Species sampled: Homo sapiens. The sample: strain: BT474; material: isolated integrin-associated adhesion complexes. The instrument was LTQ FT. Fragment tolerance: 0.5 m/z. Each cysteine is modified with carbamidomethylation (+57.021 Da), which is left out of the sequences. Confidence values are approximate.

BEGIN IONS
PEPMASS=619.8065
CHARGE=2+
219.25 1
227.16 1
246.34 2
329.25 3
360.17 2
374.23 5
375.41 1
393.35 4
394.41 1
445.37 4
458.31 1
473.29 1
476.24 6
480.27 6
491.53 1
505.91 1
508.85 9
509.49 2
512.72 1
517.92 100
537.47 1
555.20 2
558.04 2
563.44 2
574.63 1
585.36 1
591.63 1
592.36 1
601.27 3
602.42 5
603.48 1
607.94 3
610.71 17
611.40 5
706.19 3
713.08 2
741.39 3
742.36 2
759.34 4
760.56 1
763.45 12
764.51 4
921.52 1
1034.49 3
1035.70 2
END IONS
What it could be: {"GFP[Oxidation]GTP[Oxidation]GLP[Oxidation]GFK[Oxidation]": 0.99}
Monoisotopic mass: 1237.5979 Da
Matched intensity: 70%
Backbone bonds with an ion: 3 of 11
Protein match: Collagen alpha-2(I) chain (COL1A2, P08123)
Organism: Homo sapiens
Neutral mass: 1237.598 Da
Order not shown by the fragments: G1-F2, P3-T5, P6-L8, P9-K12
Interpreted peaks:
476.24: b5+
480.27: y4+
508.85: y10-H2O++
517.92: y10++
610.71: precursor-H2O++
741.39: b8-H2O+
742.36: b8-H2O+ iso1
759.34: b8+
763.45: y7+
764.51: y7+ iso1
1034.49: y10+